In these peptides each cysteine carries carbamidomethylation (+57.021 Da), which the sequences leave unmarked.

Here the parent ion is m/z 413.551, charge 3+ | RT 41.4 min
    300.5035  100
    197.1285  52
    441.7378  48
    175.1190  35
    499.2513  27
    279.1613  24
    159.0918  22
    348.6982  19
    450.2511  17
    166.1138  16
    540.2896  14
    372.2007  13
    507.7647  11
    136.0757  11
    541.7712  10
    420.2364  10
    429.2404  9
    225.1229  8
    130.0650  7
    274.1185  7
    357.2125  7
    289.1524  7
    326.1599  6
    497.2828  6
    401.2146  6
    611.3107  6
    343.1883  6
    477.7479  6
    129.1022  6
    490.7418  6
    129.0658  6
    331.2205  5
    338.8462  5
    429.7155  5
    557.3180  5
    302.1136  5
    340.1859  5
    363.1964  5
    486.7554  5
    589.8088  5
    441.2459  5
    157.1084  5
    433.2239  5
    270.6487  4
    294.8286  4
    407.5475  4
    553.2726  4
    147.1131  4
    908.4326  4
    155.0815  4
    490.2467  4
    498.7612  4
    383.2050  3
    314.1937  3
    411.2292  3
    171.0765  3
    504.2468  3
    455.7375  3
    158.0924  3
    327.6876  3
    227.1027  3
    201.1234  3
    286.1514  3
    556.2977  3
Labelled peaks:
* 175.1190 = y1 +R
* 331.2205 = y2 +R
* 166.1138 = y2 2+
* 557.3180 = y4 +PE
* 279.1613 = y4 2+
* 357.2125 = y5 2+ +R
* 450.2511 = y6 2+ +W
* 300.5035 = y6 3+
* 507.7647 = y7 2+ +D
* 338.8462 = y7 3+
* 225.1229 = b2 +[-17.0265]-QL
* 908.4326 = b7
* 157.1084 = y1-H2O
* 158.0924 = y1-NH3
* 314.1937 = y2-NH3
* 540.2896 = y4-NH3
* 270.6487 = y4-NH3 2+
* 348.6982 = y5-NH3 2+
* 441.2459 = y6-H2O 2+
* 441.7378 = y6-NH3 2+
* 498.7612 = y7-H2O 2+
* 499.2513 = y7-NH3 2+
* 197.1285 = a2
* 407.5475 = prec-H2O 3+
* 227.1027 = int. PE
* 274.1185 = int. DW-CO
* 286.1514 = int. ER
* 302.1136 = int. DW
* 343.1883 = int. WR
* 383.2050 = int. RPE
* 159.0918 = Imm-W
Candidate: [-17.0265]-QLDWRPERR
Probability correct: 99%
Molecular formula: C54H83N19O15; Theoretical neutral mass: 1237.6316 Da; Intensity explained: 72%; Protein: 17S U2 SnRNP complex component HTATSF1 (HTATSF1, O43719); Species: Homo sapiens; Neutral mass: 1237.631 Da

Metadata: Taxon: Homo sapiens. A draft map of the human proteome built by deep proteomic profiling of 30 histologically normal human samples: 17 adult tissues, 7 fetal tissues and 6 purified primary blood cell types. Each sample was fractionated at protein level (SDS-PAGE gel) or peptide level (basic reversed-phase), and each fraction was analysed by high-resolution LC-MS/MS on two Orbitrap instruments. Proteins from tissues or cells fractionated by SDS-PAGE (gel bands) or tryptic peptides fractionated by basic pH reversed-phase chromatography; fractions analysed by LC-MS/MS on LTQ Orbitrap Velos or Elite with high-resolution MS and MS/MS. Digestion: trypsin. The experiment used HCD for fragmentation.